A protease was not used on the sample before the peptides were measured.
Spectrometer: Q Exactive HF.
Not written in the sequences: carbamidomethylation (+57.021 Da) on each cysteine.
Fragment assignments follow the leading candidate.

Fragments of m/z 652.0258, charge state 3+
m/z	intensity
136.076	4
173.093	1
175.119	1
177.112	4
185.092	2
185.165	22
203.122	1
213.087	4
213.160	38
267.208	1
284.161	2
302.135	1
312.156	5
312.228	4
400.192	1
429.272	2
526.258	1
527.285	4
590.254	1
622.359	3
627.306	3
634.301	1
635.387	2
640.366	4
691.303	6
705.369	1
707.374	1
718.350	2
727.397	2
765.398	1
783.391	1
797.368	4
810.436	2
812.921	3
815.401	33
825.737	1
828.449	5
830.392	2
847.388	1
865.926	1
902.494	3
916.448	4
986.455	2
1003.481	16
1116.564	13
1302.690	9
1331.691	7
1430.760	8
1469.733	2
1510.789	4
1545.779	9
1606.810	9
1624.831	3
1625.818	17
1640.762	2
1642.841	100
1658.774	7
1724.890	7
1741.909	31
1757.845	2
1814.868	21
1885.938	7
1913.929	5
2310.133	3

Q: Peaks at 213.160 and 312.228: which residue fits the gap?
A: It works out to 99.068, which fits valine (V) (residue mass 99.068).

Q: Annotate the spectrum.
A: int. PD-CO 185.092 | a2 185.165 | int. PD 213.087 | b2 213.160 | int. DVS 302.135 | int. VPD 312.156 | b3 312.228 | int. PDVSK 527.285 | int. PDVSKL 640.366 | y14-NH3^2 707.374 | y7 718.350 | y16-H2O^2 812.921 | y8 815.401 | b18-H2O^2 902.494 | y9 916.448 | y10-NH3 986.455 | y10 1003.481 | y11 1116.564 | y13 1331.691 | y14 1430.760 | y15 1545.779 | y16-H2O 1624.831 | y16-NH3 1625.818 | y16 1642.841 | y17-NH3 1724.890 | y17 1741.909

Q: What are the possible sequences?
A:
1. IVVPDVSKLSTPGARAETN | 99%

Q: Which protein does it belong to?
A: DNA replication licensing factor MCM6 (MCM6, Q14566), residues 249 to 267.